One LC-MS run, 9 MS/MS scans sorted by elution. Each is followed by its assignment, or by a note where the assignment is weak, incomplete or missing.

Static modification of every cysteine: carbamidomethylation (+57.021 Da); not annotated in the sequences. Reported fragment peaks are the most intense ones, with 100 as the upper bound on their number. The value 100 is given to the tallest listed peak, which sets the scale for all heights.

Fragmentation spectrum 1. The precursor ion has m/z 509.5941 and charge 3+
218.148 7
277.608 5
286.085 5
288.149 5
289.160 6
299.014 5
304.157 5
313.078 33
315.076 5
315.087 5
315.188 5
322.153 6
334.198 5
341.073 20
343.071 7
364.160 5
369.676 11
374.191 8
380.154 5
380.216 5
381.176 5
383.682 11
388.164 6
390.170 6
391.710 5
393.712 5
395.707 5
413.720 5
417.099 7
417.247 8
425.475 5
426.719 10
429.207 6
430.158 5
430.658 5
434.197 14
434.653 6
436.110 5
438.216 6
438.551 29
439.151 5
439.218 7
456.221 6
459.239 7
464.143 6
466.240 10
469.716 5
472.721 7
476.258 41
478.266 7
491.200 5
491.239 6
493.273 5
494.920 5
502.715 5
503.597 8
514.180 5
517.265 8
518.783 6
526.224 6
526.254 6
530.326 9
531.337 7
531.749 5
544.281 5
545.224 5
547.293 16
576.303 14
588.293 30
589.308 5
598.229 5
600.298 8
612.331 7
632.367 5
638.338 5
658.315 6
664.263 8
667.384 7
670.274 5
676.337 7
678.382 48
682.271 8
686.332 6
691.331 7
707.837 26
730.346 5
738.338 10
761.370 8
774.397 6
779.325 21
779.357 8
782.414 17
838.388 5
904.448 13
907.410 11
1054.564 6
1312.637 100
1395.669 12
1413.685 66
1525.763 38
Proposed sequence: LTHIRDDEAPGFR [firm]
PTMs: none; Precursor mass error: -2.1 ppm; Cleavages seen: 7 of 12
Ions assigned: 476.26 = y4; 547.29 = y5; 676.34 = y6; 531.75 = y9(2+); 588.29 = y10(2+); 1312.64 = y11; 438.22 = y11(3+); 1413.69 = y12; 526.25 = b9(2+); 459.24 = y4-NH3; 658.32 = y6-H2O; 1395.67 = y12-H2O; 517.27 = b9-H2O(2+); 503.60 = parent-H2O(3+)

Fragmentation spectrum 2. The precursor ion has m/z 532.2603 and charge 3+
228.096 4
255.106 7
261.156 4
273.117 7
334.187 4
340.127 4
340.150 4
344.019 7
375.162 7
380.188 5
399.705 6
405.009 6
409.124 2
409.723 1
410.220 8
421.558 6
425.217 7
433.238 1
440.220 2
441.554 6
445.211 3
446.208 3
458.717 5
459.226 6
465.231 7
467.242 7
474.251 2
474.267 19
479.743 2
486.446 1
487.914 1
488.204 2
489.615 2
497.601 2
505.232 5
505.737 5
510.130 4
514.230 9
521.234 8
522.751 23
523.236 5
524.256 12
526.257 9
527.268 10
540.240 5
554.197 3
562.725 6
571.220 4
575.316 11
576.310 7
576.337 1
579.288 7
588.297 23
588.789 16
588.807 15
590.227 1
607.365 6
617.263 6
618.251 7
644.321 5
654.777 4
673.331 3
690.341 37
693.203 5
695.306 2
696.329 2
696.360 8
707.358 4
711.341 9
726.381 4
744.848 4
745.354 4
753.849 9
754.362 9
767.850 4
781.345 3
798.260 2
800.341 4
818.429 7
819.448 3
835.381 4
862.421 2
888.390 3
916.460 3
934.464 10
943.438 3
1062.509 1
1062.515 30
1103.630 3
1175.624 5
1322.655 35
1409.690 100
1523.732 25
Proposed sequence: ANSFIEDKDTGELR [firm]
PTMs: none; Precursor mass error: -2.8 ppm; Cleavages seen: 10 of 13
Ions assigned: 474.27 = y4; 575.32 = y5; 690.34 = y6; 818.43 = y7; 409.72 = y7(2+); 467.24 = y8(2+); 1062.51 = y9; 588.30 = y10(2+); 1322.66 = y11; 1409.69 = y12; 1523.73 = y13; 273.12 = b3; 458.72 = y8-NH3(2+); 522.75 = y9-H2O(2+); 523.24 = y9-NH3(2+); 579.29 = y10-H2O(2+); 753.85 = y13-NH3(2+); 255.11 = b3-H2O; 526.26 = parent-H2O(3+); 505.23 = FIED internal

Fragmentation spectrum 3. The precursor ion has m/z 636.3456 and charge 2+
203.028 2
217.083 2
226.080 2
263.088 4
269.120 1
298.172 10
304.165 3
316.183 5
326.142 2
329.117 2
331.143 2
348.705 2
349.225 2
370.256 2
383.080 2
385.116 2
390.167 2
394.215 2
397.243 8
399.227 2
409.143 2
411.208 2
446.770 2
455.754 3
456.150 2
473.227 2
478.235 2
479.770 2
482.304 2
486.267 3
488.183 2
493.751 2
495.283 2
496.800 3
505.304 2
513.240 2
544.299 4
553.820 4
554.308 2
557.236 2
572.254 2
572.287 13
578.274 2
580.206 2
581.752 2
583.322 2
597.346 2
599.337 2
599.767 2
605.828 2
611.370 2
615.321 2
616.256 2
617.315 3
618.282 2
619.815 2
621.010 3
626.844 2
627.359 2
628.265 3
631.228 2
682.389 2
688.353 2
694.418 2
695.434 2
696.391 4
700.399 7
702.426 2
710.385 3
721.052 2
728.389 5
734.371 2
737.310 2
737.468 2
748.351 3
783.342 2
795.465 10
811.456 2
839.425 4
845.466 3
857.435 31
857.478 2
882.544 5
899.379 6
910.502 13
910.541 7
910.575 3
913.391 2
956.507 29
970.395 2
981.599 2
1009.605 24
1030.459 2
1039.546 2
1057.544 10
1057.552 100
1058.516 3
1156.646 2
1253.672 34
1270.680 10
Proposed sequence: TITVERPLVDE [firm]
PTMs: none; Precursor mass error: -0.2 ppm; Cleavages seen: 8 of 10
Ions assigned: 263.09 = y2; 572.29 = y5; 728.39 = y6; 857.44 = y7; 956.51 = y8; 1057.55 = y9; 316.18 = b3; 544.30 = b5; 700.40 = b6; 399.23 = b7(2+); 910.54 = b8; 1009.61 = b9; 505.30 = b9(2+); 710.39 = y6-H2O; 839.43 = y7-H2O; 1039.55 = y9-H2O; 298.17 = b3-H2O; 397.24 = b4-H2O; 682.39 = b6-H2O; 446.77 = b8-H2O(2+); 496.80 = b9-NH3(2+); 553.82 = b10-H2O(2+); 554.31 = b10-NH3(2+); 882.54 = a8; 486.27 = TVER internal

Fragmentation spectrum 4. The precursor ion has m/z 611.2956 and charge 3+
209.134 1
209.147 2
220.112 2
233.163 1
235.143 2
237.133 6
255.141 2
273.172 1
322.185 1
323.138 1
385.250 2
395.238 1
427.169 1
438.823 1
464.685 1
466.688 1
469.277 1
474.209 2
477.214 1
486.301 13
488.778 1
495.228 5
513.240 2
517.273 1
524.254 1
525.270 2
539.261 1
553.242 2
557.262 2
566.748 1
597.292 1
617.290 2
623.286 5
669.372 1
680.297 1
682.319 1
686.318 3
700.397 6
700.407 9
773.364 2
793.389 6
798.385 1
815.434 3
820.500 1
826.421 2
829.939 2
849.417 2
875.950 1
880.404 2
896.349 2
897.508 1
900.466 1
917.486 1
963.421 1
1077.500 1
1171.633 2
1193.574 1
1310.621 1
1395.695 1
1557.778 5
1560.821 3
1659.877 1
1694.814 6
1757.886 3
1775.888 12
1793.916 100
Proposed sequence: HVGSNGAGLSVDVDTIPR with a potassium ion in place of a proton (+37.956 Da); the site is not settled [good]
Ions assigned: 385.25 = y3; 486.30 = y4; 798.39 = y16(2+); 1694.81 = y17; 237.13 = b2; 495.23 = b5; 623.29 = b7; 680.30 = b8; 793.39 = b9; 1193.57 = b13; 597.29 = b13(2+); 255.14 = y2-NH3; 469.28 = y4-NH3; 235.14 = y4-NH3(2+); 477.21 = b5-H2O; 1077.50 = b12-NH3; 539.26 = b12-NH3(2+)

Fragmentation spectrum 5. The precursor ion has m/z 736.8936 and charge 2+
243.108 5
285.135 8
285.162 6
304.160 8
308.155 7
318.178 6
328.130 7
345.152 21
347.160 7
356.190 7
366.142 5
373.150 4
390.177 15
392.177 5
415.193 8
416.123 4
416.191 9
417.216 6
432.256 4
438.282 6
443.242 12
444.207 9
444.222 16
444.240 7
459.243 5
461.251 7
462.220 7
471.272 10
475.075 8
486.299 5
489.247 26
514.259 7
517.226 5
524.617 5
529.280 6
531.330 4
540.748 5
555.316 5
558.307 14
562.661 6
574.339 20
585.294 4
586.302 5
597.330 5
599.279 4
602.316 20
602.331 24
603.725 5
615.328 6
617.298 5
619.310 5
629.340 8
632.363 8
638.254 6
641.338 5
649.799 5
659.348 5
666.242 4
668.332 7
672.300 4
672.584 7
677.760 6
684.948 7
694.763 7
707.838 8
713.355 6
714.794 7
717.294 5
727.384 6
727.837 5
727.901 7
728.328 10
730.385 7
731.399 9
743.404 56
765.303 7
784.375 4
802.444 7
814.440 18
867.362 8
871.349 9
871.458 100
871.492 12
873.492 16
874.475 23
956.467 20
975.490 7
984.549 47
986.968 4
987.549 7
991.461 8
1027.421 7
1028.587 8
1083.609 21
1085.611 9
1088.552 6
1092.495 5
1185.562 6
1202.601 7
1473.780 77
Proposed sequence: FGGQVIGAPDVTGVR [firm]
PTMs: none; Precursor mass error: -3.9 ppm; Cleavages seen: 7 of 14
Ions assigned: 432.26 = y4; 531.33 = y5; 743.40 = y7; 814.44 = y8; 871.46 = y9; 984.55 = y10; 1083.61 = y11; 390.18 = b4; 489.25 = b5; 602.33 = b6; 659.35 = b7; 730.39 = b8; 597.33 = y12-H2O(2+); 373.15 = b4-NH3; 585.29 = b6-NH3; 641.34 = b7-H2O; 713.36 = b8-NH3; 461.25 = a5; 727.90 = parent-H2O(2+); 243.11 = GGQ internal

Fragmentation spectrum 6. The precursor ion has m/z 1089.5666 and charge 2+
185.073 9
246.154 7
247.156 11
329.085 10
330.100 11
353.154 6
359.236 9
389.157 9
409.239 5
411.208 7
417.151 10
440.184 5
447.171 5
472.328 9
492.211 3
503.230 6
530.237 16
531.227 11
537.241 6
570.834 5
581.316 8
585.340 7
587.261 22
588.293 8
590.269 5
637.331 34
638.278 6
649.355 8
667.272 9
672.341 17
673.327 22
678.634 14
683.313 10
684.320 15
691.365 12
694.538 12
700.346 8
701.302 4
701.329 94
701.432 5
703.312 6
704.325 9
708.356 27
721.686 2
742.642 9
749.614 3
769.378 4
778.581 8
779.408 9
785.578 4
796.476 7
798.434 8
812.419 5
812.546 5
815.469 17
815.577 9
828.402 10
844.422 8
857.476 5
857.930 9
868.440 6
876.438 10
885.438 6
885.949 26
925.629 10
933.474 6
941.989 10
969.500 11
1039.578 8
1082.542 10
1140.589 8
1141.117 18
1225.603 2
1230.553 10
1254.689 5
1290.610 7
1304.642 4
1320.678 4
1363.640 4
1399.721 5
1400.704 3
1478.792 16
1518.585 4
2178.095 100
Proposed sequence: Q(-17.03)LALGGGGAASGPEDVNGTALIAR [speculative]; alternatively NCAALGIPAGTNIIYTSSVAGK [speculative]
More than one sequence is compatible with the scan.
Ions assigned for the leading candidate: 246.15 = y2; 359.24 = y3; 472.33 = y4; 701.43 = y7; 815.47 = y8; 1399.72 = y14; 700.35 = y14(2+); 828.40 = y18(2+); 885.44 = y20(2+); 941.99 = y21(2+); 409.24 = b4; 637.33 = b8; 708.36 = b9; 779.41 = b10; 1363.64 = b16; 798.43 = y8-NH3; 1140.59 = y11-H2O; 691.37 = y14-H2O(2+); 876.44 = y20-H2O(2+); 933.47 = y21-NH3(2+); 2178.10 = parent

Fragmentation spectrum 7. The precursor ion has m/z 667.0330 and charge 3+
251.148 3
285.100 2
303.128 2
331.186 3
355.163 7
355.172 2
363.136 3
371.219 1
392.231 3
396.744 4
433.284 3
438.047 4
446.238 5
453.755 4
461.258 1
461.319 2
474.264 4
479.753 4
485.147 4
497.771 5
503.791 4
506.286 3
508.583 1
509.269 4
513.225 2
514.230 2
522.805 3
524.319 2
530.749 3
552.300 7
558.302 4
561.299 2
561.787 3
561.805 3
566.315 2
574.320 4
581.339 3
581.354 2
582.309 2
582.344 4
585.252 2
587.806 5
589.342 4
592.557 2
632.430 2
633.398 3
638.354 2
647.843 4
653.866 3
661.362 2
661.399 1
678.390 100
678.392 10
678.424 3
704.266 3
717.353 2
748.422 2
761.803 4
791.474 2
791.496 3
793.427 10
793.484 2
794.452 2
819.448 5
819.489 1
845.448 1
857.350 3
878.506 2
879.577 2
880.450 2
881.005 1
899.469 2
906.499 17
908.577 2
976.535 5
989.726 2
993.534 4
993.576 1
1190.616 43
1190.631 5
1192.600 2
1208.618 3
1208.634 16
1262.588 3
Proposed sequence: SNIHIIDLSQSIPLLHQA [firm]
PTMs: none; Precursor mass error: -6.3 ppm; Cleavages seen: 9 of 17
Ions assigned: 355.17 = y3; 581.34 = y5; 791.47 = y7; 878.51 = y8; 503.79 = y9(2+); 678.39 = b6; 793.43 = b7; 906.50 = b8; 453.76 = b8(2+); 993.53 = b9; 561.30 = b10(2+); 1208.63 = b11; 661.36 = b12(2+); 331.19 = b6-NH3(2+); 552.30 = b10-H2O(2+); 1190.62 = b11-H2O; 303.13 = SQS internal; 589.34 = PLLHQ internal

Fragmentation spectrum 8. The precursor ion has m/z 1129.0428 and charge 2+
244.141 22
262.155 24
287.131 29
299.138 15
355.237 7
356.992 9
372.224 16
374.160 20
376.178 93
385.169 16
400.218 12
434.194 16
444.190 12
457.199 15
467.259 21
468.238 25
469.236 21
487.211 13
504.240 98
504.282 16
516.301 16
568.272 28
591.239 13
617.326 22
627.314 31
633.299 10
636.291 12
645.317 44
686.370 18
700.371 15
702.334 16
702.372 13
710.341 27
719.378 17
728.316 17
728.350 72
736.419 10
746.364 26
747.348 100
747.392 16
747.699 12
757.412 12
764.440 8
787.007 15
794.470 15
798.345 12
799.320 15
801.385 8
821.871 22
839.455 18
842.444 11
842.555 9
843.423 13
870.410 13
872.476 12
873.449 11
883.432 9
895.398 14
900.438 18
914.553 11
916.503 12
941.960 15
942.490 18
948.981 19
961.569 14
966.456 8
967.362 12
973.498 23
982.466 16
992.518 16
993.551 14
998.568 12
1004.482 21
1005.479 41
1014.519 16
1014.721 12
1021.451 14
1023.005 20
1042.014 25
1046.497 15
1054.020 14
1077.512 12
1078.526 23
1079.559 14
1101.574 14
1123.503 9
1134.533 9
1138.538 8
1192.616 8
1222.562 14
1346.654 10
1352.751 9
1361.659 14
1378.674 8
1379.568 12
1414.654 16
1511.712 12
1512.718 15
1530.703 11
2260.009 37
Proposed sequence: IGGTASGTTPAYGMIDFIQGSVN [firm]
PTMs: none; Precursor mass error: -1.0 ppm; Cleavages seen: 11 of 22
Ions assigned: 376.18 = y4; 504.24 = y5; 617.33 = y6; 992.52 = y9; 1414.65 = y13; 1511.71 = y14; 400.22 = b5; 645.32 = b8; 746.36 = b9; 843.42 = b10; 1077.51 = b12; 1134.53 = b13; 1378.67 = b15; 487.21 = y5-NH3; 469.24 = b6-H2O; 627.31 = b8-H2O; 728.35 = b9-H2O; 372.22 = a5; 633.30 = PAYGMI internal; 1512.72 = y14 13C

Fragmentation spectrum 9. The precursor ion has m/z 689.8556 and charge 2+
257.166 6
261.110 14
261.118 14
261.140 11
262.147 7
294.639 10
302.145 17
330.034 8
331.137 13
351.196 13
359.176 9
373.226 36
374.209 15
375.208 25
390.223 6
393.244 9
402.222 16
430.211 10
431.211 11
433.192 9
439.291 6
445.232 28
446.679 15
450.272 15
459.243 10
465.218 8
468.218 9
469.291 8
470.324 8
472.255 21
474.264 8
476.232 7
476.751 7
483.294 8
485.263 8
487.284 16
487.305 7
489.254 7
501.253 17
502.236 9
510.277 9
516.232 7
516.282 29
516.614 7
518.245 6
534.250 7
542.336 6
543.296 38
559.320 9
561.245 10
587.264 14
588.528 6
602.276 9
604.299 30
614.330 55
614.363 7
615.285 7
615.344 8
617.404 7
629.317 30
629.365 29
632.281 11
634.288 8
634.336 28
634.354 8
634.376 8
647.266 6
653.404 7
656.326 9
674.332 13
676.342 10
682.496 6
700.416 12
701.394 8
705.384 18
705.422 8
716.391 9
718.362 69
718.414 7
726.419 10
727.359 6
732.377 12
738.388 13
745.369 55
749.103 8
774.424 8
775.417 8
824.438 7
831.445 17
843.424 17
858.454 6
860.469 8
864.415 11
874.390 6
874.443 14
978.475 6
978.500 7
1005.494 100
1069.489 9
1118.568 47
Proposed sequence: LMGVMAAAPYLLE [fair]
Ions assigned: 261.14 = y2; 634.34 = y5; 705.38 = y6; 978.50 = y9; 674.33 = b7; 745.37 = b8; 1005.49 = b10; 1118.57 = b11; 656.33 = b7-H2O; 727.36 = b8-H2O; 359.18 = GVMA internal

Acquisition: This one is from Caulobacter vibrioides NA1000. Sample details: strain: NA1000; medium: PYE. The enzyme used for digestion was trypsin. The peptides were measured on timsTOF Pro.